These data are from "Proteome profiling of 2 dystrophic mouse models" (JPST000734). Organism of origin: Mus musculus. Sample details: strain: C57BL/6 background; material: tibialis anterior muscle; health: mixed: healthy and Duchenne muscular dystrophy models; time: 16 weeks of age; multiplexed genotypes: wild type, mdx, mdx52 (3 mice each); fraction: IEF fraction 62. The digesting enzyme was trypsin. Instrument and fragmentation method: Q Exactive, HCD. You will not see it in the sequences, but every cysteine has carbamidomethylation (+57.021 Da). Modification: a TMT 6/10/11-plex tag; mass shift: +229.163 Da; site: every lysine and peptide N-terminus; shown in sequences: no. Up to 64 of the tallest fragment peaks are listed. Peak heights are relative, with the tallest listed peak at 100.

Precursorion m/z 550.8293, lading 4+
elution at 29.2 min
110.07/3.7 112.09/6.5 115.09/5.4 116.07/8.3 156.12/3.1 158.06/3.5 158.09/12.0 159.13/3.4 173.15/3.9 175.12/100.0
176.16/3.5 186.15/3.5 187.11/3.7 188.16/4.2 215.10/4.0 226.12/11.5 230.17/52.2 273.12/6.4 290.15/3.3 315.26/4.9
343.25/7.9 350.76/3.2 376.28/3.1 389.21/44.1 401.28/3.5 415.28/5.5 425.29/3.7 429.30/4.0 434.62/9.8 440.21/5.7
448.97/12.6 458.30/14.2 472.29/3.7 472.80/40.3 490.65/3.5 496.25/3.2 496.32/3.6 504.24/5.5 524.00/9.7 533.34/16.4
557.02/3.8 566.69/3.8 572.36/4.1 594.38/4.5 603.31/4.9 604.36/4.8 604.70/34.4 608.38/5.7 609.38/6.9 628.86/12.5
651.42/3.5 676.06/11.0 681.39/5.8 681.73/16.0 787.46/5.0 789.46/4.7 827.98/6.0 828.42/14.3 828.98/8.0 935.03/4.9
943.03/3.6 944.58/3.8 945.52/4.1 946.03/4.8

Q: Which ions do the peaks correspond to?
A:
mz,ion
112.09,imm. R-NH3
158.09,y1-NH3
175.12,y1
187.11,internal VD-CO
215.10,internal VD
226.12,internal PQ
230.17,tag ion
273.12,y2-NH3
290.15,y2
315.26,a1
343.25,b1
350.76,b2++
389.21,y3
415.28,b3++
429.30,internal KA
434.62,b5+++
440.21,internal PQVD
458.30,b6+++
472.80,b4++
490.65,b7+++
504.24,y4
533.34,b8+++
603.31,y5
604.70,b10+++
628.86,y9++
651.42,b5++
676.06,b12+++
828.42,y7
944.58,b4

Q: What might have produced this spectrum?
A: LKEDKAPQVDVDR
Confidence in the match: 0.99

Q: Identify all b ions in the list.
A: b1, b2, b3, b4, b5, b6, b7, b8, b10 and b12.

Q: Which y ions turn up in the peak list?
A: y1, y2, y3, y4, y5, y7 and y9.

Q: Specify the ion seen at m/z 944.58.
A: The ion b4 gives the peak at m/z 944.58; it corresponds to the first 4 residues (LKED), charge 1+.

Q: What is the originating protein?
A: Glycine--tRNA ligase (Gars1, Q9CZD3), residues 71 to 83; number of other genes with the same peptide: 1.